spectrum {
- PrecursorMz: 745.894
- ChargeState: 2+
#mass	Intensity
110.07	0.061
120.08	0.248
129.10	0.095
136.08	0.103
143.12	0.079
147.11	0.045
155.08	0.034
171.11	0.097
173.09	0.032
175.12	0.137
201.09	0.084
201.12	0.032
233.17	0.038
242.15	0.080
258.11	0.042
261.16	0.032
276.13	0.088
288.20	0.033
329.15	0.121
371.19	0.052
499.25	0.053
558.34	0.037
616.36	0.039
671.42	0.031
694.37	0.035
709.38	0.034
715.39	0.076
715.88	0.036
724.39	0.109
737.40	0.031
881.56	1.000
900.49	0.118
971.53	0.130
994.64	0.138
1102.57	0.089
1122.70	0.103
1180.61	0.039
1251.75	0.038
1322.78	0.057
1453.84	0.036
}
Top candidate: GAFLMAGQVAEQLR
Estimated probability: 0.90
Modified residues: none | Molecular formula: C65H107N19O19S | Explained intensity: 27% | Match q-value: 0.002 | Residues the ladder does not order: G1-F3, G7-Q12
Annotation:
Imm-F	120.08
y1	175.12
b3	276.13
y2	288.20
internal-AEQ	329.15
internal-EQL	371.19
y8	900.49
y9	971.53
y10	1102.57

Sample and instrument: Species: Homo sapiens. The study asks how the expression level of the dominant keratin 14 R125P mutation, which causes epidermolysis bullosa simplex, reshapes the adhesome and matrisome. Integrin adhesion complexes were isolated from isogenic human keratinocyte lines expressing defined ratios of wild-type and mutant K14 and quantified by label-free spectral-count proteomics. Sample details: material: integrin adhesion complexes from keratinocytes; time: 72 h culture; extract: DTBP-crosslinked integrin adhesion complex isolation, in-gel trypsin digestion. Proteins were cut into peptides with trypsin. The experiment used Q Exactive HF as its mass spectrometer.